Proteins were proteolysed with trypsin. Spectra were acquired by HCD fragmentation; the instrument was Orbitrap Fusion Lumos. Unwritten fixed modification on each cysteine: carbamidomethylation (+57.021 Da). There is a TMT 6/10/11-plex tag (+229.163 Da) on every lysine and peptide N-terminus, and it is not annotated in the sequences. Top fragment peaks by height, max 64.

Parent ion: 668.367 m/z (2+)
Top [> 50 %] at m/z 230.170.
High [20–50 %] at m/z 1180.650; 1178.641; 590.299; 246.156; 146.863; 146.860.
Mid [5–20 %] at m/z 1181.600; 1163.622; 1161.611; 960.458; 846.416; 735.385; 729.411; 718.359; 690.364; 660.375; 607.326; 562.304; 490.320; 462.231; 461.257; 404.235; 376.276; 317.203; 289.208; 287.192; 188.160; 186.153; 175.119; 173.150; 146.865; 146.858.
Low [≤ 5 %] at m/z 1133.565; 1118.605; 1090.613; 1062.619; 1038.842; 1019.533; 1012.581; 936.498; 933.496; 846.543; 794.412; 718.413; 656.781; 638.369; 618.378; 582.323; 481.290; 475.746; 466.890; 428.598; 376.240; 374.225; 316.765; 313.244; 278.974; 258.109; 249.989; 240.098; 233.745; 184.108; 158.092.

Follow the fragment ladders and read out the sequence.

At charge 2+, a precursor m/z of 668.367 gives a neutral mass of 1334.719 Da.

y ions in order from the C-terminus, measured from water plus a proton (19.018):
y1 376.276: +357.258 = K(+229.16)
y2 490.320: +114.044 = N
y3 618.378: +128.058 = Q
y 1019.533: +401.155 = an unassigned stretch
MH+ - last y ion: 316.19 = S with the terminal +229.16

From the N-terminus, the b series, with one proton (1.007) as its origin:
b1 317.203: +316.196 = S with the terminal +229.16
b2 404.235: +87.032 = S
b3 461.257: +57.022 = G
b4 590.299: +129.042 = E
b5 718.359: +128.060 = Q
b6 846.416: +128.057 = Q
b7 960.458: +114.042 = N
Mass difference, last b ion to MH+ minus H2O: 357.26 = K(+229.16)

Spectrum assigned to SSGEQQNK (calc. 1334.720 Da).

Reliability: high
Assignments:
230.170 whole tag
289.208 a1
317.203 b1
376.240 a2
376.276 y1
404.235 b2
461.257 b3
490.320 y2
562.304 a4
590.299 b4
618.378 y3
690.364 a5
718.359 b5
729.411 y4-NH3
846.416 b6
960.458 b7
1019.533 y7